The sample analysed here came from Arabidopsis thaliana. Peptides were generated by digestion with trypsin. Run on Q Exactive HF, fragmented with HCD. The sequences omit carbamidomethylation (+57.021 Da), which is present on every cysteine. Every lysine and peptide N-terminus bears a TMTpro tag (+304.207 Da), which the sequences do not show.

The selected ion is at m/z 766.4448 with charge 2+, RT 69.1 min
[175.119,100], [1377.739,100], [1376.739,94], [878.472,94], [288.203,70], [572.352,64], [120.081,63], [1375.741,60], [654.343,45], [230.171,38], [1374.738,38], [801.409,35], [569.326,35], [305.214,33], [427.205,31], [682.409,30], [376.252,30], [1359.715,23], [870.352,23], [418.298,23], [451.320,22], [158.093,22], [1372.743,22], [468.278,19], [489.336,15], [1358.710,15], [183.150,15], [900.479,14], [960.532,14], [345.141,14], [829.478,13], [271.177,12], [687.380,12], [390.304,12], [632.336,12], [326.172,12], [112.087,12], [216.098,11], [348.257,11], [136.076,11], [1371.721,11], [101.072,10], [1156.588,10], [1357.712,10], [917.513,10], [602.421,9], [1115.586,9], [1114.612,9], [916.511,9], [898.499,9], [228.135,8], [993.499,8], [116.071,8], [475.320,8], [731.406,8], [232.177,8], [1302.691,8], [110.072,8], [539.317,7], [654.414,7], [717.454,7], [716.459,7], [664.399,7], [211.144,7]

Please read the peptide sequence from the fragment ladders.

The uncharged mass of the precursor at m/z 766.4448 (2+) is 1530.875 Da.

y fragments, read from the C-terminus, starting with one water and one proton (19.018):
y1 175.119: +156.101 = R
y 572.352: +397.233 = an unresolved gap
y 687.380: +115.028 = D
From the final y ion to the whole peptide (MH+): 844.50 = an unresolved gap

b ladder, read from the N-terminal end, beginning with a proton (1.007):
b1 418.298: +417.291 = L/I with the terminal +304.21
b2 489.336: +71.038 = A
b3 602.421: +113.085 = L/I
b4 716.459: +114.038 = N
b6 960.532: +244.073 = possibly D + E, or M(+15.99) + P (order not shown)

b 716.459 plus y 687.380 differs from the neutral mass plus two protons by 129.05 = E

From these steps alone: LALNED[397.233 Da]R. L stands for leucine or isoleucine, which have the same mass.

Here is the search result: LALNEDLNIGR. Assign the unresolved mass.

LNIG weighs 397.233, for the gap of 397.233.
Whole peptide: calculated 1530.869 Da, measured 1530.875.

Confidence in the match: very high, 98%
Fragment assignments:
m/z 175.119: y(1)
m/z 572.352: y(5)
m/z 305.214: tag ion
m/z 418.298: b(1)
m/z 158.093: y(1)-NH3
m/z 489.336: b(2)
m/z 960.532: b(6)
m/z 687.380: y(6)
m/z 390.304: a(1)
m/z 112.087: imm(R-NH3)
m/z 602.421: b(3)
m/z 716.459: b(4)
Likely interfering peptide: AYDFVSQEIR/2 at m/z 766.41, with y(2) 288.203, b(2) 539.317, y(5) 632.336, b(3) 654.343, y(6) 731.406, b(4) 801.409, y(7) 878.472, b(5) 900.479, y(8) 993.499